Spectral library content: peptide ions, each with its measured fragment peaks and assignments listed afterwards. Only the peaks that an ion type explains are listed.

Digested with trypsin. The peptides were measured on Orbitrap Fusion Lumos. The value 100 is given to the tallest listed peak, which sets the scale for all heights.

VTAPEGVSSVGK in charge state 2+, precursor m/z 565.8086
(129.102, 11) (y1-H2O)
(130.086, 3) (y1-NH3)
(141.102, 6) (internal AP-CO)
(147.113, 10) (y1)
(157.097, 3) (internal GV)
(169.097, 8) (internal AP)
(173.129, 22) (a2)
(183.113, 60) (b2-H2O)
(186.124, 4) (y2-H2O)
(199.108, 9) (internal PE-CO)
(201.124, 17) (b2)
(204.135, 11) (y2)
(227.103, 14) (internal PE)
(254.150, 22) (b3-H2O)
(284.124, 4) (internal PEG)
(303.203, 5) (y3)
(383.195, 7) (internal PEGV)
(390.235, 5) (y4)
(421.227, 6) (y9-H2O^2+)
(430.231, 100) (y9^2+)
(465.748, 12) (y10^2+)
(470.227, 4) (internal PEGVS)
(477.269, 17) (y5)
(576.338, 4) (y6)
(633.360, 39) (y7)
(744.391, 4) (y8-H2O)
(762.403, 24) (y8)
(859.456, 76) (y9)
(930.491, 26) (y10)
(1031.541, 9) (y11)
Reliability: 99%